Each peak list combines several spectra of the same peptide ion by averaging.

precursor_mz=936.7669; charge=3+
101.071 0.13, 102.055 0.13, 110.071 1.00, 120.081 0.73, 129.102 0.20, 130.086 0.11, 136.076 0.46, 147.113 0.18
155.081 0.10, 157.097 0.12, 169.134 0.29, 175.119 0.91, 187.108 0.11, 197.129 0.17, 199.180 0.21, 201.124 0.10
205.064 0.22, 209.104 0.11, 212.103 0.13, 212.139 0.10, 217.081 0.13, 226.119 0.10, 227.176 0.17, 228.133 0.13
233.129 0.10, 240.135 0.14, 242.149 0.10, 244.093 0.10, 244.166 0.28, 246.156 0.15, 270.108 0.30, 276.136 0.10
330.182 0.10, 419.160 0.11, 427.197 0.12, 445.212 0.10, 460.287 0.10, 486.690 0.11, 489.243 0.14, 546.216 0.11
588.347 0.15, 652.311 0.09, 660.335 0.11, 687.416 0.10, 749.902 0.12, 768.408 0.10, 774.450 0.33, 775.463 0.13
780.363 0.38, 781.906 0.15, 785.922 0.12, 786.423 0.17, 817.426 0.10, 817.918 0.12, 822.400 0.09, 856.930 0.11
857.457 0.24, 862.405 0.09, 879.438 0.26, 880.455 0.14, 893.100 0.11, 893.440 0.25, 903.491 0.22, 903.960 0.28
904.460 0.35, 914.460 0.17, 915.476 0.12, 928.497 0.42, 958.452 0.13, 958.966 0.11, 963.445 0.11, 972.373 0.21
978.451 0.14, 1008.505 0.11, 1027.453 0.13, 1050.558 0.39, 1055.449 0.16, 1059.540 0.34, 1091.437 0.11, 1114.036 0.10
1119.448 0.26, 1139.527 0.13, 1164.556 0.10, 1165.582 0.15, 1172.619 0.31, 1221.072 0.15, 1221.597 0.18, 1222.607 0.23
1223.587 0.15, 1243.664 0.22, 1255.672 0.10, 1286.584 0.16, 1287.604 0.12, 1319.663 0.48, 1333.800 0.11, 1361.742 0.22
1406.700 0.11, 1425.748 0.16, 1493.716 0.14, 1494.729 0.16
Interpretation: TDTFLFHYN(+0.98)FPPYSVGETGM(+15.99)VGSPK (90%)
Modifications: deamidation on N9 and oxidation on M20 | Molecular formula: C130H182N28O40S | Explained intensity: 25% | Bond coverage: 7 of 24 | Organism: Escherichia coli | Residues whose order the peaks leave open: T1-D2, T3-H7, Y8-F10, P11-Y13, S14-V15, G16-S23
Explained peaks:
102.055 → E immonium
110.071 → H immonium
120.081 → F immonium
129.102 → y1-H2O
130.086 → y1-NH3
136.076 → Y immonium
147.113 → y1
157.097 → y3-H2O^2
217.081 → b2
244.166 → y2
445.212 → int(PPYS)
862.405 → b7
914.460 → y10-CH4SO
915.476 → y10-CH4SO M+1
978.451 → y10
1059.540 → y11-H2O
1164.556 → y12
1287.604 → b10
1406.700 → y14-H2O

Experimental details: The sample was prepared from Escherichia coli. Peptide fragmentation: HCD.